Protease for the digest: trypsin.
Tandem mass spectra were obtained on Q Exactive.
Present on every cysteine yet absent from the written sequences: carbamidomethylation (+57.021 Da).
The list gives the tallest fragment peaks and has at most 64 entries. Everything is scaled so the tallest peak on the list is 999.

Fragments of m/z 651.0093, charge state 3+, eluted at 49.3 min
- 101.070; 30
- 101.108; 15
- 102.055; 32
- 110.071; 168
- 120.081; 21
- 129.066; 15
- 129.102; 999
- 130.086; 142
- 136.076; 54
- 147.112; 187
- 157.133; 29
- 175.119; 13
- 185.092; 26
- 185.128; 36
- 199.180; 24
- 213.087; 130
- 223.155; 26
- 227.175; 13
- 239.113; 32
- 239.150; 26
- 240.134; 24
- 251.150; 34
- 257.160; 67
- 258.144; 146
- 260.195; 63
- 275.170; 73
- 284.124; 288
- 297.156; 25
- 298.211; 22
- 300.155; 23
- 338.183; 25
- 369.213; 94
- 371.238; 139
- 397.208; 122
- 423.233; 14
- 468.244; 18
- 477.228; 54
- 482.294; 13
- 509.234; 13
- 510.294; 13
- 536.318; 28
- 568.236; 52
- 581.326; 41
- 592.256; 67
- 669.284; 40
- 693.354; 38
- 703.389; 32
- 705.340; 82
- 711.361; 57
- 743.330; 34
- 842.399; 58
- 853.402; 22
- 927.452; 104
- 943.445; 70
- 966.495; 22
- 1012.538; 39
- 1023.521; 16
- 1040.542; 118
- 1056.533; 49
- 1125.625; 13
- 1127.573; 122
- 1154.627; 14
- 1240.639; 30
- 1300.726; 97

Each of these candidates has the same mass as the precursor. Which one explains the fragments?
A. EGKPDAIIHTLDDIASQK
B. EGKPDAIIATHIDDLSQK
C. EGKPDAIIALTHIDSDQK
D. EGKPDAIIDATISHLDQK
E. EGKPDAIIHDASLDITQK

EGKPDAIIALTHIDSDQK (C). Matching b and y ions: 5 for A, 7 for B, 11 for C, 6 for D and 5 for E.

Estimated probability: 0.99
Interpreted peaks: 101.070 is immonium Q | 101.108 is immonium K | 102.055 is a1 | 110.071 is immonium H | 129.102 is y1-18 | 130.086 is y1-17 | 147.112 is y1 | 257.160 is y2-18 | 258.144 is y2-17 | 275.170 is y2 | 284.124 is int PDA | 297.156 is b3-18 | 298.211 is int AII | 300.155 is int DAI | 397.208 is int PDAI | 423.233 is int ALTH | 477.228 is y4 | 509.234 is b5-18 | 510.294 is int PDAII | 581.326 is int PDAIIA | 592.256 is y5 | 693.354 is b7-18 | 705.340 is y6 | 711.361 is b7 | 842.399 is y7 | 943.445 is y8 | 1056.533 is y9 | 1127.573 is y10 | 1240.639 is y11